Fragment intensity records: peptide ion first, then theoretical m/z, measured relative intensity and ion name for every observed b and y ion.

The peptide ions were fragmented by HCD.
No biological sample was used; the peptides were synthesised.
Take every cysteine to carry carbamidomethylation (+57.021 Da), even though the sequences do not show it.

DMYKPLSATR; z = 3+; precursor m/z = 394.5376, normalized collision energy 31
175.119 80 y1
247.075 50 b2
276.167 70 y2
322.690 140 y6²⁺
347.204 130 y3
386.737 70 y7²⁺
434.236 360 y4
547.320 90 y5
635.286 30 b5
644.373 999 y6
772.468 20 y7

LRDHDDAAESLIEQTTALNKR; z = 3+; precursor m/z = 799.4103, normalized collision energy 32
175.119 219 y1
303.214 73 y2
376.670 110 b6²⁺
402.240 49 y7²⁺
412.188 317 b7²⁺
417.257 97 y3
447.707 292 b8²⁺
466.270 49 y8²⁺
512.228 512 b9²⁺
522.278 122 b4
530.341 171 y4
530.791 146 y9²⁺
555.744 999 b10²⁺
587.333 97 y10²⁺
601.378 207 y5
612.286 280 b11²⁺
637.305 97 b5
643.875 24 y11²⁺
668.828 183 b12²⁺
687.391 37 y12²⁺
702.426 475 y6
733.350 256 b13²⁺
752.332 158 b6
797.379 61 b14²⁺
803.473 597 y7
823.369 85 b7
847.903 49 b15²⁺
894.406 110 b8
931.532 597 y8
1006.506 24 y18²⁺
1023.449 146 b9
1060.575 877 y9
1110.481 183 b10
1173.659 317 y10
1223.565 329 b11
1286.743 49 y11
1336.649 134 b12
1373.775 37 y12
1465.692 73 b13

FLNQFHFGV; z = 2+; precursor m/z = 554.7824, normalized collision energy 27
118.086 10 y1
175.108 30 y2
261.160 340 b2
322.176 50 y3
375.203 60 b3
394.198 20 b6²⁺
424.706 80 y7²⁺
459.235 160 y4
467.732 20 b7²⁺
481.248 60 y8²⁺
496.243 10 b8²⁺
503.261 30 b4
606.303 180 y5
650.330 10 b5
734.362 130 y6
787.389 70 b6
848.405 999 y7
934.457 10 b7
961.489 160 y8
991.478 10 b8

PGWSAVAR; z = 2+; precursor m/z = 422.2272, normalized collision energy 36
155.081 230 b2
175.119 290 y1
246.156 60 y2
341.161 30 b3
345.224 80 y3
416.262 170 y4
428.193 20 b4
503.294 669 y5
689.373 350 y6
746.394 999 y7

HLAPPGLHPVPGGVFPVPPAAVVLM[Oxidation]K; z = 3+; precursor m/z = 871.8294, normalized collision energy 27
147.113 20 y1
251.150 999 b2
294.148 90 y2
322.187 480 b3
407.232 100 y3
412.232 220 b8²⁺
422.752 20 y8²⁺
460.759 80 b9²⁺
471.278 969 y9²⁺
506.301 70 y4
510.293 719 b10²⁺
569.339 80 y11²⁺
573.314 60 b6
587.330 20 b12²⁺
605.369 20 y5
615.841 100 b13²⁺
642.873 140 y12²⁺
665.375 360 b14²⁺
676.406 20 y6
686.398 100 b7
738.909 959 b15²⁺
747.443 20 y7
787.436 210 b16²⁺
797.955 340 y16²⁺
823.457 310 b8
836.970 639 b17²⁺
844.496 120 y8
885.496 30 b18²⁺
896.016 100 y18²⁺
920.510 10 b9
941.549 949 y9
964.545 30 y19²⁺
969.541 10 b20²⁺
1005.060 40 b21²⁺
1019.578 370 b10
1040.617 70 y10
1049.598 20 y21²⁺
1054.594 40 b22²⁺
1098.124 30 y22²⁺
1104.128 30 b23²⁺
1137.670 619 y11
1146.651 430 y23²⁺
1173.653 30 b12
1182.169 380 y24²⁺
1230.674 20 b13
1238.711 80 y25²⁺
1284.738 120 y12
1329.743 120 b14
1476.811 170 b15
1594.903 250 y16
1672.932 110 b17
1791.024 20 y18

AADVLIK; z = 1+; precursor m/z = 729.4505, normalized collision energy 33
143.081 30 b2
147.113 210 y1
258.108 629 b3
260.197 340 y2
357.177 999 b4
373.281 300 y3
470.261 759 b5
472.349 180 y4
583.345 100 b6
587.376 50 y5

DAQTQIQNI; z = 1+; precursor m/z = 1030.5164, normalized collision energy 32
132.102 138 y1
187.071 319 b2
315.130 935 b3
374.203 202 y3
416.178 999 b4
544.236 595 b5
657.320 595 b6

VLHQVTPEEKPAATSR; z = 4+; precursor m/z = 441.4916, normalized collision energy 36
175.119 60 y1
213.160 20 b2
239.642 10 b4²⁺
262.151 30 y2
301.666 60 y6²⁺
339.700 30 b6²⁺
350.219 150 b3
362.524 50 y10³⁺
363.199 60 y3
365.714 30 y7²⁺
434.236 100 y4
478.277 180 b4
494.757 20 y9²⁺
505.273 120 y5
543.283 140 y10²⁺
577.346 90 b5
602.326 999 y6
678.393 10 b6
730.421 130 y7
859.463 160 y8
988.506 70 y9

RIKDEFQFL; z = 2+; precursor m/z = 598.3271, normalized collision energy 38
132.102 400 y1
270.192 320 b2
279.170 629 y2
321.682 100 b5²⁺
395.216 170 b6²⁺
398.287 260 b3
459.246 110 b7²⁺
513.314 849 b4
642.357 879 b5
789.425 729 b6
917.484 999 b7

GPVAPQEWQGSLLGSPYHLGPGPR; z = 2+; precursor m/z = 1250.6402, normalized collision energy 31
155.081 327 b2
175.119 52 y1
254.150 551 b3
272.172 86 y2
325.187 362 b4
329.193 34 y3
422.240 69 b5
426.246 344 y4
483.267 999 y5
550.298 121 b6
596.352 448 y6
679.341 190 b7
733.410 293 y7
865.420 121 b8
896.474 52 y8
911.473 34 y17²⁺
975.995 17 y18²⁺
993.526 758 y9
1080.558 534 y10
1088.550 276 y20²⁺
1124.069 69 y21²⁺
1137.580 810 y11
1250.664 396 y12
1363.748 190 y13
1450.780 121 y14
1507.802 431 y15
1635.860 172 y16
1950.982 34 y18

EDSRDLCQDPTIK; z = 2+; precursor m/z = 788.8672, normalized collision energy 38
147.113 360 y1
245.077 10 b2
260.197 320 y2
361.245 120 y3
458.297 639 y4
488.210 50 b4
560.222 40 b9²⁺
573.324 30 y5
603.237 110 b5
666.832 80 y11²⁺
716.321 90 b6
876.352 230 b7
1004.410 110 b8
1089.525 10 y9
1119.437 999 b9
1317.538 70 b11
1430.622 10 b12

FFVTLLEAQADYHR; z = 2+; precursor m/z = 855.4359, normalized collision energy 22
175.119 240 y1
295.144 450 b2
312.178 210 y2
394.213 160 b3
475.241 280 y3
495.260 210 b4
551.767 40 y9²⁺
590.268 140 y4
608.344 300 b5
658.833 430 y11²⁺
661.305 410 y5
708.367 420 y12²⁺
721.428 270 b6
781.902 70 y13²⁺
789.364 480 y6
850.471 220 b7
860.401 819 y7
921.508 140 b8
989.444 999 y8
1049.567 120 b9
1102.528 909 y9
1120.604 80 b10
1215.612 300 y10
1235.631 60 b11
1316.659 350 y11
1415.728 90 y12
1535.753 130 b13

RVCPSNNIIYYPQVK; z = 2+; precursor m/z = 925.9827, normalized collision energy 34
147.113 170 y1
246.181 310 y2
256.177 10 b2
374.240 70 y3
414.693 260 b7²⁺
416.207 110 b3
471.235 280 b8²⁺
471.293 999 y4
527.777 200 b9²⁺
600.292 30 b5
609.308 110 b10²⁺
634.356 180 y5
690.840 30 b11²⁺
714.335 70 b6
797.419 80 y6
828.378 420 b7
910.503 40 y7
941.462 519 b8
1054.546 609 b9
1217.609 629 b10
1380.673 769 b11
1435.758 10 y12
1605.784 130 b13
1704.853 20 b14